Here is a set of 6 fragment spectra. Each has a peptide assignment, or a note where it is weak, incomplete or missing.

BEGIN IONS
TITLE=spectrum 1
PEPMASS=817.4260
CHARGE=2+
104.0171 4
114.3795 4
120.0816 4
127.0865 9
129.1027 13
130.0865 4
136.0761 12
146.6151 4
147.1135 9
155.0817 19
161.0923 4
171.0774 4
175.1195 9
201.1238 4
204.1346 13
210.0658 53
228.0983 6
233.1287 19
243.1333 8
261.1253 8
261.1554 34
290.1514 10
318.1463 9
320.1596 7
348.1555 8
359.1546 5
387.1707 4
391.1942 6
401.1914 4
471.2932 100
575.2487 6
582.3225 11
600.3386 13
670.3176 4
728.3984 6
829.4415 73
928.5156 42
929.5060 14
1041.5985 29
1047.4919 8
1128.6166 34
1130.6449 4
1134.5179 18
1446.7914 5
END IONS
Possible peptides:
  STGPYSLVTQQ(deam)PLGGK: good
Fragment annotation:
int GP-CO: 127.0865
y1-H2O: 129.1027
y1-NH3: 130.0865
imm(Y): 136.0761
y1: 147.1135
int GP: 155.0817
a2: 161.0923
b2-H2O: 171.0774
int SL: 201.1238
y2: 204.1346
b3-H2O: 228.0983
int PY-CO: 233.1287
int PY: 261.1253
y3: 261.1554
int GPY: 318.1463
int PYS: 348.1555
int TQQ(deam): 359.1546
y5: 471.2932
b6-H2O: 575.2487
y6: 600.3386
y7: 728.3984
y8: 829.4415
y9: 928.5156
y10: 1041.5985
y11: 1128.6166

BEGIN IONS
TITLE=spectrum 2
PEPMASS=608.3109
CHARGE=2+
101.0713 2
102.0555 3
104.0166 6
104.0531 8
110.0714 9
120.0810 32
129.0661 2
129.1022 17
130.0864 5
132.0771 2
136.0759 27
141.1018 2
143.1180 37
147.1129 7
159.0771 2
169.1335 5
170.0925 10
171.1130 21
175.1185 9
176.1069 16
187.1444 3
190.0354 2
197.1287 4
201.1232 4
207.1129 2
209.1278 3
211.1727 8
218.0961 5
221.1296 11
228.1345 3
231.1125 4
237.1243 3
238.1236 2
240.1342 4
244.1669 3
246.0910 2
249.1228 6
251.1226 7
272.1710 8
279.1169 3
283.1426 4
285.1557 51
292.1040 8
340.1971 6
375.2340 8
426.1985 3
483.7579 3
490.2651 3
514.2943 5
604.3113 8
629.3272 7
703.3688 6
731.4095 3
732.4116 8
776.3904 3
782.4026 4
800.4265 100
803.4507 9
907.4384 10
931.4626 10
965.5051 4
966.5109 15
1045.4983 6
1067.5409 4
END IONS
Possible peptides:
  GLNMPVNDLSR: firm
Fragment annotation:
imm(M): 104.0531
a2: 143.1180
int PV-CO: 169.1335
b2: 171.1130
y1: 175.1185
int PV: 197.1287
int LS: 201.1232
int NM-CO: 218.0961
int LN: 228.1345
int NM: 246.0910
b3: 285.1557
y3: 375.2340
int PVND: 426.1985
y4: 490.2651
y5: 604.3113
y6: 703.3688
y7-H2O: 782.4026
y7: 800.4265
y8: 931.4626
y9: 1045.4983

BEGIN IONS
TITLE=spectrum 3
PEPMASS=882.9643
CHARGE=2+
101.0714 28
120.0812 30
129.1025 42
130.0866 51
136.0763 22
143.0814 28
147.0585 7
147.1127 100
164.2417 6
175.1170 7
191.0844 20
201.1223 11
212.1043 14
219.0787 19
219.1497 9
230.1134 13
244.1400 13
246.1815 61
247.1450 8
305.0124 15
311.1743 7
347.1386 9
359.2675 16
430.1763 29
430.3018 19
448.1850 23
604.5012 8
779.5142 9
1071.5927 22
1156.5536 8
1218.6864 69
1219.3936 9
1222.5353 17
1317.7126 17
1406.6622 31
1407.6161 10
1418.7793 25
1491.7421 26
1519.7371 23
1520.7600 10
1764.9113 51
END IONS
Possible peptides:
  SMQTVFYETLLALVK + a sodium ion in place of a proton (+21.982 Da) (site open): good
Fragment annotation:
imm(Q): 101.0714
imm(F): 120.0812
y1-H2O: 129.1025
y1-NH3: 130.0866
imm(Y): 136.0763
y1: 147.1127
a2: 191.0844
int TV: 201.1223
int QT-H2O: 212.1043
b2: 219.0787
int VF-CO: 219.1497
int QT: 230.1134
y2: 246.1815
int VF: 247.1450
b3: 347.1386
y3: 359.2675
b4-H2O: 430.1763
y4: 430.3018
b4: 448.1850
y9: 1071.5927
y10: 1218.6864
b10: 1222.5353
b12: 1406.6622
y12: 1418.7793
a13: 1491.7421
b13: 1519.7371
parent: 1764.9113

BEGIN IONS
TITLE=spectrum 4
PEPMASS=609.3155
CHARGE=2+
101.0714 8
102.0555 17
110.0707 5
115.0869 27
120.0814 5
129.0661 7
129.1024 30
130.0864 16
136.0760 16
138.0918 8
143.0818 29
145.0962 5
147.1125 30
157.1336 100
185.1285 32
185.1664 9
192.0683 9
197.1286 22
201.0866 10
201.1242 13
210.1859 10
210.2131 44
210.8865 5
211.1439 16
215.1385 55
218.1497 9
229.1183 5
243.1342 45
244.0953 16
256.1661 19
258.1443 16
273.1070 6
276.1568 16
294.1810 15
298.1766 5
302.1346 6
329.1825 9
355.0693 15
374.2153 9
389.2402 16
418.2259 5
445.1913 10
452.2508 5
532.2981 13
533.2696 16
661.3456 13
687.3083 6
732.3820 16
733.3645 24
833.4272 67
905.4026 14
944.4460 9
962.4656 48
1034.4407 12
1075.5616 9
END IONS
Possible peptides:
  AALETAEE(me)IEK: good
Fragment annotation:
imm(E): 102.0555
a2: 115.0869
y1-H2O: 129.1024
y1-NH3: 130.0864
b2: 143.0818
y1: 147.1125
b3: 256.1661
y2-H2O: 258.1443
y2: 276.1568
int ETA: 302.1346
y3: 389.2402
int TAEE(me): 445.1913
y4: 532.2981
y5: 661.3456
y6: 732.3820
y7: 833.4272
y8-H2O: 944.4460
y8: 962.4656
y9: 1075.5616

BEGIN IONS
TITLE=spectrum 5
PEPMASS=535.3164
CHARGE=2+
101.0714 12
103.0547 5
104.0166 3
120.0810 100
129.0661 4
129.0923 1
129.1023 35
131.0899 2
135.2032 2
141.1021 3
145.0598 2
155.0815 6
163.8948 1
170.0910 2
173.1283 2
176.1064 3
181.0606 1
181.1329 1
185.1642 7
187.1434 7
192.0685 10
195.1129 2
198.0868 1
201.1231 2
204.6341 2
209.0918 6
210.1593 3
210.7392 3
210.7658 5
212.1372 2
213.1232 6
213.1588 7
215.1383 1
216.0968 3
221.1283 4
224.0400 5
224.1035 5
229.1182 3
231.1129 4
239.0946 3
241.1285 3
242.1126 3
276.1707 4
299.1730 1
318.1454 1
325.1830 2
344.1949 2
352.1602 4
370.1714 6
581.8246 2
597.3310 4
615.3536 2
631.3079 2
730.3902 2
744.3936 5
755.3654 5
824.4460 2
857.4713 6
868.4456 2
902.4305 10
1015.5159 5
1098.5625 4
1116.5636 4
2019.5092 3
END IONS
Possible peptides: none found

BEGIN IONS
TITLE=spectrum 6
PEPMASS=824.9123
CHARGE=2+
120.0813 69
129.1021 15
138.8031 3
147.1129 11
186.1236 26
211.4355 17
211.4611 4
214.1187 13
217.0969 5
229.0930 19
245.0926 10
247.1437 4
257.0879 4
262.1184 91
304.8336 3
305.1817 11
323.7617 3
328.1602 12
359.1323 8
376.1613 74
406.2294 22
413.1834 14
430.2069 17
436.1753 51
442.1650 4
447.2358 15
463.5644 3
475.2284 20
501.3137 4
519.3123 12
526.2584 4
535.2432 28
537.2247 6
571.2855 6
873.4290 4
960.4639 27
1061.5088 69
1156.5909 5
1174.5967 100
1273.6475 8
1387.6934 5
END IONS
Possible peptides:
  FNNVLTSN(-nh3)GAEITGTK: fair
Fragment annotation:
imm(F): 120.0813
y1-H2O: 129.1021
y1: 147.1129
int NV-CO: 186.1236
int NV: 214.1187
int NN: 229.0930
b2-NH3: 245.0926
b2: 262.1184
y3: 305.1817
int NNV: 328.1602
b3-NH3: 359.1323
b3: 376.1613
y4: 406.2294
a4: 447.2358
b4: 475.2284
y5: 519.3123
b5-NH3: 571.2855
y9: 873.4290
y10: 960.4639
y11: 1061.5088
y12-H2O: 1156.5909
y12: 1174.5967
y14: 1387.6934

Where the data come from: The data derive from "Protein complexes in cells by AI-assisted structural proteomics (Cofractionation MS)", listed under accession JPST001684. Sampled organism(s): Bacillus subtilis subsp. subtilis str. 168. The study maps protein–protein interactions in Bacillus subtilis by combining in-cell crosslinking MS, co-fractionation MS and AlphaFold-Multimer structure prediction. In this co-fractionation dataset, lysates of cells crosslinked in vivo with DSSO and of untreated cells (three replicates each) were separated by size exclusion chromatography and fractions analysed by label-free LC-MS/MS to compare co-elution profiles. Digested with trypsin. Run on Q Exactive.